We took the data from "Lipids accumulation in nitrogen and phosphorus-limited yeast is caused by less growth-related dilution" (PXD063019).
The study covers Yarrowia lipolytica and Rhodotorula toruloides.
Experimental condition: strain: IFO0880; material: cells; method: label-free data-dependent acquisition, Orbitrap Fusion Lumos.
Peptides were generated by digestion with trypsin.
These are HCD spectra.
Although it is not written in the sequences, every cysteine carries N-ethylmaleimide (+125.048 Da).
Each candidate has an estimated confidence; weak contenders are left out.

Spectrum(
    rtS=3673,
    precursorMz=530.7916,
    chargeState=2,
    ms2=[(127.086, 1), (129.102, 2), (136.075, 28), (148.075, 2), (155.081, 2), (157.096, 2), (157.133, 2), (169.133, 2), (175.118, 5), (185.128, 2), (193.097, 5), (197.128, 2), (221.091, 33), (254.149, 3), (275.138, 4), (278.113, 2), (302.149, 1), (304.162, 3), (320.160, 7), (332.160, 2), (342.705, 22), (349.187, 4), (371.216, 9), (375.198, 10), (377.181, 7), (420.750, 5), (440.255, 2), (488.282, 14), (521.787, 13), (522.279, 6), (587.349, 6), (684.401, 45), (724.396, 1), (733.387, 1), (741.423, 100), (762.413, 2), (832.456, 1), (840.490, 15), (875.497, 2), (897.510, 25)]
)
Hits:
  YGVGPVIAER	firm, 99%
PTMs: none
Molecular formula: C48H77N13O14
Matched intensity: 96%
Measured neutral mass: 1059.569 Da
Cleavage: one end was not made by the enzyme
Residues whose order the peaks leave open: none
Explained peaks: 127.086 is int(GP-CO) | 129.102 is int(GV-CO) | 136.075 is immonium Y | 155.081 is int(GP) | 157.096 is int(GV) | 157.133 is int(IA-CO) | 169.133 is int(PV-CO) | 175.118 is y1 | 185.128 is int(IA) | 193.097 is a2 | 197.128 is int(PV) | 221.091 is b2 | 254.149 is int(VGP) | 302.149 is b3-H2O | 304.162 is y2 | 320.160 is b3 | 342.705 is y6++ | 349.187 is a4 | 371.216 is y7++ | 375.198 is y3 | 377.181 is b4 | 420.750 is y8++ | 440.255 is y9-H2O++ | 488.282 is y4 | 521.787 is p-H2O++ | 522.279 is p-NH3++ | 587.349 is y5 | 684.401 is y6 | 724.396 is y7-NH3 | 741.423 is y7 | 840.490 is y8 | 897.510 is y9